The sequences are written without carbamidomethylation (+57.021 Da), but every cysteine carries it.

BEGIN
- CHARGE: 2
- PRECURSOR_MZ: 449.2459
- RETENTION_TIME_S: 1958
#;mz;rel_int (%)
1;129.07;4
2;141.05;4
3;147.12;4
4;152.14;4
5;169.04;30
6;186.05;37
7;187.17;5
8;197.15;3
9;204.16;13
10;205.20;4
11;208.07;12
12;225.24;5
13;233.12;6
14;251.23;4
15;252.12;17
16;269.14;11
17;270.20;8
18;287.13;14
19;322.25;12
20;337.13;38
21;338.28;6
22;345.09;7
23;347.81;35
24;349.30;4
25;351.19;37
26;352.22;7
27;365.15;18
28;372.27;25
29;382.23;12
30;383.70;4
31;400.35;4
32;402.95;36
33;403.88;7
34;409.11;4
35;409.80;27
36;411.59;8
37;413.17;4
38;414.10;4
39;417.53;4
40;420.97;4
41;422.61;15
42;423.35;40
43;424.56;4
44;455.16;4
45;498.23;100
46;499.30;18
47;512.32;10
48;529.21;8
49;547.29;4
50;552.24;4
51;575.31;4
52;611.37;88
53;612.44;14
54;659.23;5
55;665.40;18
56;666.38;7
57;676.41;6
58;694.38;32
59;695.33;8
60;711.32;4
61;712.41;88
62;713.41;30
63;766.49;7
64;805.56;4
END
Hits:
1. GQTLFFGK (confidence 99%)
Explained intensity: 55%; Bond coverage: 6 of 7; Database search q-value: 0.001; From protein: Cytochrome c (MXAN_5402, Q1D1C4); Order not fixed by the main ion series: G1-Q2
Annotated peaks: 129.07 -> y1-H2O+, 147.12 -> y1+, 169.04 -> b2-NH3+, 186.05 -> b2+, 204.16 -> y2+, 269.14 -> b3-H2O+, 287.13 -> b3+, 351.19 -> y3+, 352.22 -> y3+ 13C, 382.23 -> b4-H2O+, 400.35 -> b4+, 498.23 -> y4+, 499.30 -> y4+ 13C, 529.21 -> b5-H2O+, 547.29 -> b5+, 611.37 -> y5+, 612.44 -> y5+ 13C, 676.41 -> b6-H2O+, 694.38 -> b6+, 712.41 -> y6+, 713.41 -> y6+ 13C

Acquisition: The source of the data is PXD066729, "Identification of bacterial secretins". Recorded for this sample: organism: Microcoleus autumnalis (Phormidium autumnale); material: cell envelope. The digesting enzyme was trypsin. Precursors were fragmented using CID; instrument: LTQ Orbitrap Elite. Fragment tolerance: 0.5 m/z.